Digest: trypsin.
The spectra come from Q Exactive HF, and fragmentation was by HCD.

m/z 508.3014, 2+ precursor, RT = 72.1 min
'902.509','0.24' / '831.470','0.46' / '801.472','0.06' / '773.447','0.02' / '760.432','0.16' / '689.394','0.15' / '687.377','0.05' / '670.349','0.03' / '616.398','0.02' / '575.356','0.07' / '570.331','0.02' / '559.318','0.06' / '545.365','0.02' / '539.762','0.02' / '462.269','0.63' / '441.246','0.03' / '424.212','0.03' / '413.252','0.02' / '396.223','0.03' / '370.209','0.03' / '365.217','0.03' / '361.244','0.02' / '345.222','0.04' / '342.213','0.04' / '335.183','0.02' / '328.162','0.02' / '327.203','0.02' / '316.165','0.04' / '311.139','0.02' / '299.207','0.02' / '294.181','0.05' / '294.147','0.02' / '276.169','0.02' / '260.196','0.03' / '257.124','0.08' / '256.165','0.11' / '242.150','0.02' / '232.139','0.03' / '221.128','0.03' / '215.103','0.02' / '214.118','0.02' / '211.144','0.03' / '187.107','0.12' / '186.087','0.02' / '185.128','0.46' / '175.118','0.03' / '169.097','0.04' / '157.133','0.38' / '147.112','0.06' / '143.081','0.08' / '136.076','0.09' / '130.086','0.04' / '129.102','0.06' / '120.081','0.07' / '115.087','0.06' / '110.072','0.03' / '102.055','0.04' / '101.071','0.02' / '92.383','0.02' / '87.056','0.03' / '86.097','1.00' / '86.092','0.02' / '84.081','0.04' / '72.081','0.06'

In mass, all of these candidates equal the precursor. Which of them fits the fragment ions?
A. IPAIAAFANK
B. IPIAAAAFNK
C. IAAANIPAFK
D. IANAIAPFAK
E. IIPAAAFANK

Answer: C (IAAANIPAFK).

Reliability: 0.99
Annotation:
| m/z | ion |
|---|---|
| 147.112 | y1 |
| 294.181 | y2 |
| 365.217 | y3 |
| 462.269 | y4 |
| 575.356 | y5 |
| 689.394 | y6 |
| 760.432 | y7 |
| 831.470 | y8 |
| 902.509 | y9 |
| 185.128 | b2 |
| 256.165 | b3 |
| 327.203 | b4 |
| 441.246 | b5 |
| 129.102 | y1-H2O |
| 130.086 | y1-NH3 |
| 276.169 | y2-H2O |
| 157.133 | a2 |
| 299.207 | a4 |
| 413.252 | a5 |
| 115.087 | internal-AA-CO |
| 143.081 | internal-AA |
| 169.097 | internal-PA |
| 186.087 | internal-AN |
| 211.144 | internal-IP |
| 214.118 | internal-AAA |
| 257.124 | internal-AAN |
| 316.165 | internal-PAF |
| 328.162 | internal-AAAN |
| 370.209 | internal-AANI |
| 396.223 | internal-ANIP |
| 84.081 | imm. K-NH3 |
| 86.097 | imm. L/I |
| 87.056 | imm. N |
| 120.081 | imm. F |